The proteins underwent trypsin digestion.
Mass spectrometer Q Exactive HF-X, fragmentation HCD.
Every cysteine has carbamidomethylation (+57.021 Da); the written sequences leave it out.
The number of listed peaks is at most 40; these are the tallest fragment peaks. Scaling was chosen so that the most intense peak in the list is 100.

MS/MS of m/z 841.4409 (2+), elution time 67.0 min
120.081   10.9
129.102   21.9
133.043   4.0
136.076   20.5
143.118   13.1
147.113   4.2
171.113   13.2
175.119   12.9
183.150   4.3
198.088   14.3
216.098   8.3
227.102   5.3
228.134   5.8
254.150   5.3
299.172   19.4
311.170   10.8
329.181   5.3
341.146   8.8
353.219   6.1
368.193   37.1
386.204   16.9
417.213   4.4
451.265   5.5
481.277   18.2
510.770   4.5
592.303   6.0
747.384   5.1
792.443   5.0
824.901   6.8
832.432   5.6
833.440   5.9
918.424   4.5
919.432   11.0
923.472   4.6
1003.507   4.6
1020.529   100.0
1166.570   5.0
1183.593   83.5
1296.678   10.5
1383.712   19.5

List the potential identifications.
AVQSIYPMQNVYIR [very high, 99%]

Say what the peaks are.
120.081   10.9 unassigned
129.102   21.9 unassigned
133.043   4.0 unassigned
136.076   20.5 Imm-Y
143.118   13.1 a2
147.113   4.2 unassigned
171.113   13.2 b2
175.119   12.9 y1
183.150   4.3 unassigned
198.088   14.3 QS-H2O internal
216.098   8.3 QS internal
227.102   5.3 unassigned
228.134   5.8 VQ internal
254.150   5.3 unassigned
299.172   19.4 b3
311.170   10.8 QSI-H2O internal
329.181   5.3 QSI internal
341.146   8.8 unassigned
353.219   6.1 unassigned
368.193   37.1 b4-H2O
386.204   16.9 b4
417.213   4.4 unassigned
451.265   5.5 y3
481.277   18.2 b5-H2O
510.770   4.5 y8++
592.303   6.0 y9++
747.384   5.1 y12-H2O++
792.443   5.0 y6
824.901   6.8 unassigned
832.432   5.6 precursor-H2O++
833.440   5.9 unassigned
918.424   4.5 unassigned
919.432   11.0 unassigned
923.472   4.6 y7
1003.507   4.6 y8-NH3
1020.529   100.0 y8
1166.570   5.0 y9-NH3
1183.593   83.5 y9
1296.678   10.5 y10
1383.712   19.5 y11

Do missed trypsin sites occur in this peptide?
There are none.

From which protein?
Small ribosomal subunit protein eS1 (Esi_0144_0039, D7FKH7), residues 199 to 212.

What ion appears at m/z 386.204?
You are looking at b4 at m/z 386.204, which corresponds to the first 4 residues (AVQS), charge 1+.